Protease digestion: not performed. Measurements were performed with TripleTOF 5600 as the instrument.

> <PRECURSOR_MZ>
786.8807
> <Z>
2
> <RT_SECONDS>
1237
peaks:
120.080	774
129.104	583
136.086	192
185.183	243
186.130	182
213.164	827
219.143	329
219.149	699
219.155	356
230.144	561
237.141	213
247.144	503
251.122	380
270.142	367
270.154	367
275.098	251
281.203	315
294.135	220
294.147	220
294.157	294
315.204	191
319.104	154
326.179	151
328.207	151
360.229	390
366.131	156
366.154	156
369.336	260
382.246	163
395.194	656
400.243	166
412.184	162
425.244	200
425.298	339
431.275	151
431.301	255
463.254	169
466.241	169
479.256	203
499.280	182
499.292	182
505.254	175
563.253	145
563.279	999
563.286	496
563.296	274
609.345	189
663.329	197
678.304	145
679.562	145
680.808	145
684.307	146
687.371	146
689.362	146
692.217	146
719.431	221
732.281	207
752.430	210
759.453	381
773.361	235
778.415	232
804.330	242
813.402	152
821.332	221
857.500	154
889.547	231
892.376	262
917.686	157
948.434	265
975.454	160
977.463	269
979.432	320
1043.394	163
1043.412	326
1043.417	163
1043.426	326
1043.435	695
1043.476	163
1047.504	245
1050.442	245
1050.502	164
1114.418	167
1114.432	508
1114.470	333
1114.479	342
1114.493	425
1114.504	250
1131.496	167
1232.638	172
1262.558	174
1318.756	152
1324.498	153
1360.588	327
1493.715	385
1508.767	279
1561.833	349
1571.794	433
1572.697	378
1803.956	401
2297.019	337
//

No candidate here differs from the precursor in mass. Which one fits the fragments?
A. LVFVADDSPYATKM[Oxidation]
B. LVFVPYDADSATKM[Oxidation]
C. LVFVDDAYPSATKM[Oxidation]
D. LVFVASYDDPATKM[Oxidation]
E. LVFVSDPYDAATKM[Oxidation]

Candidate D: LVFVASYDDPATKM[Oxidation]. Matching b and y ions: 9 for A, 8 for B, 9 for C, 11 for D and 8 for E.

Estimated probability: 0.99
Assignments: {"294.147": "y2", "395.194": "y3", "466.241": "y4", "563.286": "y5", "678.304": "y6", "1043.435": "y9", "1114.470": "y10", "1360.588": "y12", "680.808": "y12^2+", "213.164": "b2", "360.229": "b3", "979.432": "y9-64", "120.080": "Imm-F"}